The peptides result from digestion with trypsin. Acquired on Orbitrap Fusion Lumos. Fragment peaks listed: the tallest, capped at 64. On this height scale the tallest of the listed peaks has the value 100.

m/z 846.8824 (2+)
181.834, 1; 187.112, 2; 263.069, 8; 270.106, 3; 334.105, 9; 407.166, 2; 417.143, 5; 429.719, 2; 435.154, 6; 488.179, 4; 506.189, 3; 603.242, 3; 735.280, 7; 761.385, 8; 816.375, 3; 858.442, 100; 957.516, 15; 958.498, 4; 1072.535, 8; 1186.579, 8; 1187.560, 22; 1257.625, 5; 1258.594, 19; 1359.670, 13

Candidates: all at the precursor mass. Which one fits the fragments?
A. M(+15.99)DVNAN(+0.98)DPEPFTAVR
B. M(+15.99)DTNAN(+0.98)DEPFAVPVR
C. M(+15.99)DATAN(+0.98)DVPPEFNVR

Candidate C: M(+15.99)DATAN(+0.98)DVPPEFNVR.

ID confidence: confident
Matched peaks:
  263.069 b2+
  270.106 b3-CH4SO+
  334.105 b3+
  417.143 b4-H2O+
  429.719 y7++
  435.154 b4+
  488.179 b5-H2O+
  506.189 b5+
  761.385 y6+
  858.442 y7+
  957.516 y8+
  1072.535 y9+
  1187.560 y10+
  1258.594 y11+
  1359.670 y12+